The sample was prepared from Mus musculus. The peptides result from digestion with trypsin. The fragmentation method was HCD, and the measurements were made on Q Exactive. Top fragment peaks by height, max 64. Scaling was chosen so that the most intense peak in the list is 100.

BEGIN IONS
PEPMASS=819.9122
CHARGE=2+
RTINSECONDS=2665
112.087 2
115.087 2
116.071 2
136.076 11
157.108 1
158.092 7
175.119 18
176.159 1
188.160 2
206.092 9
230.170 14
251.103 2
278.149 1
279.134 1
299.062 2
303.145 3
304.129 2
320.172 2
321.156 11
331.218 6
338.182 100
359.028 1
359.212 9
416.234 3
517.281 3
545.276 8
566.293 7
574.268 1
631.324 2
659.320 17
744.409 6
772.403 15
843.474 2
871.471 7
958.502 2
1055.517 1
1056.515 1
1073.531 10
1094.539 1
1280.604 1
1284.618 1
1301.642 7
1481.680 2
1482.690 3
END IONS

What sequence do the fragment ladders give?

Given a precursor m/z of 819.9122 and a charge of 2+, the neutral mass equals 1637.810 Da.

y series, read from the C-terminus, starting from water plus a proton (19.018):
y1 175.119: +156.101 = R
y2 338.182: +163.063 = Y
y4 566.293: +228.111 = a gap that fits D + L/I, or E + V, or M + P (order open)
y 1094.539: +528.246 = a stretch of undetermined residues
y 1280.604: +186.065 = a gap that fits W, or A + D, or E + G (order open)
What is left from the last y ion to MH+: 358.21 = E with the terminal +229.16

For the b series, read from the N-terminus and start from a proton (1.007):
b1 359.212: +358.205 = E with the terminal +229.16
b2 416.234: +57.022 = G
b3 545.276: +129.042 = a mass that would fit E
b4 659.320: +114.044 = N
b5 772.403: +113.083 = L/I
b6 871.471: +99.068 = V
b7 958.502: +87.031 = S
b8 1073.531: +115.029 = D
b10 1301.642: +228.111 = a gap that fits D + L/I, or E + V, or M + P (order open)
The gap from the last b ion to the whole peptide (MH+, less water) is 319.16, which corresponds to a gap that fits R + Y (order open)

Sequence with mass gaps: [+229.1629]-EG[129.042 Da]NLVSD[228.111 Da]YR. L stands for leucine or isoleucine, which have the same mass.

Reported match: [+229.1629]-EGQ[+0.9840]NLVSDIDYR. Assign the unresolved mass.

Gap 129.042 -> Q[+0.9840] (129.043)
Gap 228.111 -> ID (228.111)
Calculated mass 1637.810 Da; observed 1637.810 Da.

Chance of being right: 0.98
What each peak is: 112.087 imm. R-NH3 | 136.076 imm. Y | 157.108 y1-H2O | 158.092 y1-NH3 | 175.119 y1 | 230.170 whole tag | 320.172 y2-H2O | 321.156 y2-NH3 | 331.218 a1 | 338.182 y2 | 359.212 b1 | 416.234 b2 | 517.281 a3 | 545.276 b3 | 566.293 y4 | 631.324 a4 | 659.320 b4 | 744.409 a5 | 772.403 b5 | 843.474 a6 | 871.471 b6 | 958.502 b7 | 1055.517 b8-H2O | 1056.515 b8-H2O 13C | 1073.531 b8 | 1094.539 y9 | 1280.604 y11 | 1284.618 b10-NH3 | 1301.642 b10